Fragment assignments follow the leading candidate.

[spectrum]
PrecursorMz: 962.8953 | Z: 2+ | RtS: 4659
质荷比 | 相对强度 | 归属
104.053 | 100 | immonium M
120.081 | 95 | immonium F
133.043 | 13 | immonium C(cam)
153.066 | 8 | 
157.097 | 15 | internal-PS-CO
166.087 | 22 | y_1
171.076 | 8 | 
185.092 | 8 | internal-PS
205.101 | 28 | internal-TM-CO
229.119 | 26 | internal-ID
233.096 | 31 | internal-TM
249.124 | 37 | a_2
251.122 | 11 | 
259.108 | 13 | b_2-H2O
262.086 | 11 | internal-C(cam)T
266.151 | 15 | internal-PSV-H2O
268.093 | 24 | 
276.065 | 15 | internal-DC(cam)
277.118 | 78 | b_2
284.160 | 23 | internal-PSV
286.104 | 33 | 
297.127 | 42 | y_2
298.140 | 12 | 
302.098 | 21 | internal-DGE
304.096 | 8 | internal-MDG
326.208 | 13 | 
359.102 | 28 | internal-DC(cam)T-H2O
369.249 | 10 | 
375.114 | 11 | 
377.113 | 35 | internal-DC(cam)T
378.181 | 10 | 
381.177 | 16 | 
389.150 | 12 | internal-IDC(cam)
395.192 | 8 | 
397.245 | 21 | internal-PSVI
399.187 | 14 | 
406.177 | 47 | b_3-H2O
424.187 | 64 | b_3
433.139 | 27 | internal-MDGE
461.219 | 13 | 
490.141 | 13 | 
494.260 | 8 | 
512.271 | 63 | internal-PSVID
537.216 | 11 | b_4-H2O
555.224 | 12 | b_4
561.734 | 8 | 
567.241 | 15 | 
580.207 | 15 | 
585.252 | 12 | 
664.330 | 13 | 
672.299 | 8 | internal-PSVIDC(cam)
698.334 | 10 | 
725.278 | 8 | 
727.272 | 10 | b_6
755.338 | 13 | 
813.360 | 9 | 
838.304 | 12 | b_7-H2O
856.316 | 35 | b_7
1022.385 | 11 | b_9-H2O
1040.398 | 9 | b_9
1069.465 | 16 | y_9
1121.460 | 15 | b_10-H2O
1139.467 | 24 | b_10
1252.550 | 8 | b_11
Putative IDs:
1. EFFMDGEPSVIDC(cam)TMF: confident, 99%
Calculated mass: 1923.7729 Da | Precursor error: +1.6 ppm | Share of listed intensity explained: 77% | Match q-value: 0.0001 | Source protein: Failed axon connections homolog (LOC116292858, A0A6P8HM51) | Position in protein: 239-254 | Precursor neutral mass: 1923.776 Da | Order taken from the database: E1-F2, D5-G6, P8-S9, D12-T14

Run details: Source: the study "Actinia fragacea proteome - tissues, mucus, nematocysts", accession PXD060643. Source organism: Actinia fragacea. The sample: extract: SDT buffer protein extract, trypsin digest. Protease for the digest: trypsin. Instrument = Q Exactive HF; fragmentation = HCD.